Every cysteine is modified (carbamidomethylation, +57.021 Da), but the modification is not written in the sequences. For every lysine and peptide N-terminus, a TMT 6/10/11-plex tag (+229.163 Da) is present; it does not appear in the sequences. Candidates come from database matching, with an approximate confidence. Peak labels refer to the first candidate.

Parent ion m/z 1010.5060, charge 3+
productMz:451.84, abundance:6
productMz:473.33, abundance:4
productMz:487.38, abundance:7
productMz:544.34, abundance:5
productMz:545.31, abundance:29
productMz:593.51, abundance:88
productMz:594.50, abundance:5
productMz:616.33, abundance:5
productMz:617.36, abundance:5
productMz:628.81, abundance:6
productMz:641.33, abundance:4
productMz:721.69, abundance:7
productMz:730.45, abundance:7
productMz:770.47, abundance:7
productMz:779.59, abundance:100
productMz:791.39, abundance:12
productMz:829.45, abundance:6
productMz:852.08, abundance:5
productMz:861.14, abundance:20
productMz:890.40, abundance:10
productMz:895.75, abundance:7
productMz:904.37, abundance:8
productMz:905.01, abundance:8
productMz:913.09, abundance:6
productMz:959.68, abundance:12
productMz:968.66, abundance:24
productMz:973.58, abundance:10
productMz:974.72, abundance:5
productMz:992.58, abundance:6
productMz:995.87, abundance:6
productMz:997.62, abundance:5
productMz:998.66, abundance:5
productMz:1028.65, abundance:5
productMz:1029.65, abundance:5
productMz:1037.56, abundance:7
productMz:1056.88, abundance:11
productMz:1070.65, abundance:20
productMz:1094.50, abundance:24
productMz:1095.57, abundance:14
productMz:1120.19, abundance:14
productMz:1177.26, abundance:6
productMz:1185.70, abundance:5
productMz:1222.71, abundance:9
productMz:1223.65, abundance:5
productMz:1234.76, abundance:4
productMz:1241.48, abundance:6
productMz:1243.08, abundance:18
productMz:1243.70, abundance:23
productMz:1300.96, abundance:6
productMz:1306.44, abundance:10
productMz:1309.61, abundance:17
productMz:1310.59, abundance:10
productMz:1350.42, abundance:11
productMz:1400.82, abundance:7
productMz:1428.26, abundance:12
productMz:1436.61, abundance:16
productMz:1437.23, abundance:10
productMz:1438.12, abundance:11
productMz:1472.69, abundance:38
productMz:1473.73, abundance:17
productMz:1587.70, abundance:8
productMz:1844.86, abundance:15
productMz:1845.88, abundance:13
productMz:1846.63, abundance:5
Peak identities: 451.84 b4(2+), 487.38 b5(2+), 545.31 b3, 593.51 b7(2+), 628.81 b8(2+), 779.59 b10(2+), 791.39 y6, 852.08 b11-18(2+), 861.14 b11(2+), 890.40 y7, 904.37 b12(2+), 959.68 b13-18(2+), 968.66 b13(2+), 973.58 b5, 974.72 b5+i, 1037.56 y8, 1070.65 b6 or b15(2+), 1094.50 y9, 1095.57 y9+i, 1120.19 b16(2+), 1177.26 b17(2+), 1185.70 b7, 1222.71 y10, 1223.65 y10+i, 1241.48 b18(2+), 1243.08 y19(2+), 1306.44 b19(2+), 1309.61 y11, 1310.59 y11+i, 1350.42 y21(2+), 1428.26 b21(2+), 1472.69 y12, 1473.73 y12+i, 1587.70 y13, 1844.86 y15, 1845.88 y15+i
Shortlist:
1. TVDKAPDAWDYSQGFVNEEMIR (prob. 99%)
PTMs: only the fixed ones
Intensity explained: 76%
Cleavages seen: 18 of 21
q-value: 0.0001
Measured neutral mass: 3028.496 Da
Residues whose order the peaks leave open: V2-D3, P6-D7, M20-I21

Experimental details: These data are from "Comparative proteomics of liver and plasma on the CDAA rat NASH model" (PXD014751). Sample organism: Rattus norvegicus. The sample: strain: Han Wistar (RjHan:WI); time: 12 weeks on diet; diet: CDAA and CSAA animals mixed in one TMT plex. The digest was prepared with trypsin. These are CID spectra acquired on Orbitrap Fusion Lumos. Expect fragment mass errors of up to 0.5 m/z.